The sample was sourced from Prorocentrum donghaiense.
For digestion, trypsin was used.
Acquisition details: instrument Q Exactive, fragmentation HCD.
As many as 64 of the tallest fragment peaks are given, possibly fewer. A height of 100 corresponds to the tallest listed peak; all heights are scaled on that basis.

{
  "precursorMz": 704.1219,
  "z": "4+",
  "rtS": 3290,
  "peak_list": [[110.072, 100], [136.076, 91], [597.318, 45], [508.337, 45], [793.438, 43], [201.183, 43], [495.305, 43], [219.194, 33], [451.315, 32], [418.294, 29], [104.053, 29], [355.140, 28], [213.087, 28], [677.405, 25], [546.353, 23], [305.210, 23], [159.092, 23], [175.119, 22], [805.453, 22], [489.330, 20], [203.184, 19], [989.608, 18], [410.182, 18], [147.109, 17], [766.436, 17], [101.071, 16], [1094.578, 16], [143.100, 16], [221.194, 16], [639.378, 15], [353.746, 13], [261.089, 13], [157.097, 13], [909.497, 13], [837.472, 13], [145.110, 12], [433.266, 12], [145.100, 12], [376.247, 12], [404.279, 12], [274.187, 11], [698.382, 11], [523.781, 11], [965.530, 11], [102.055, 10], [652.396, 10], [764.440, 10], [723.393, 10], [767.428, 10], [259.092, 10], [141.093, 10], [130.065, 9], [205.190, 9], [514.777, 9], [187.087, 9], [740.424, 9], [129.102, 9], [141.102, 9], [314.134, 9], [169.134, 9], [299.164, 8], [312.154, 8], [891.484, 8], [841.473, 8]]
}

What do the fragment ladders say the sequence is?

The precursor, m/z 704.1219 with charge state 4+, has neutral mass 2812.458 Da.

Here is the y series, read from the C-terminus and starting from water plus a proton (19.018):
y1 451.315: +432.297 = K(+304.21)
y2 508.337: +57.022 = G
y3 639.378: +131.041 = M
y4 740.424: +101.046 = T
y5 841.473: +101.049 = T
Remaining mass between the last y ion and MH+: 1971.99 = a gap, left open

We read the b series from the N-terminus, starting from a proton (1.007):
b1 418.294: +417.287 = L/I with the terminal +304.21
b2 489.330: +71.036 = A
b3 652.396: +163.066 = Y
b? 766.436: +114.040 = maybe N, or G + G
b? 837.472: +71.036 = A
b? 965.530: +128.058 = Q
b? 1094.578: +129.048 = E

The complement of y 841.473 lies 878.42 from b 1094.578: a gap, left open

Result: [+304.2054]-LAY<114.040>AQE<878.42>TTMGK[+304.2054], incomplete where a mass is shown. L stands for leucine or isoleucine, which have the same mass.

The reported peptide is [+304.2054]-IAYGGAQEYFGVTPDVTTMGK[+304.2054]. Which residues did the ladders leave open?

114.040: GG, 114.043 by calculation
878.42: YFGVTPDV, 878.417 by calculation
The whole peptide comes to 2812.457 Da, against 2812.458 measured.

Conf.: 99%
Matched peaks:
y1	451.315
y2	508.337
y3	639.378
y4	740.424
y5	841.473
b1	418.294
b2	489.330
b3	652.396
b5	766.436
b6	837.472
b7	965.530
b8	1094.578
y4-NH3	723.393
internal PDV	312.154
internal TPD	314.134
immonium Q	101.071
immonium E	102.055
immonium M	104.053
immonium Y	136.076
tag ion	305.210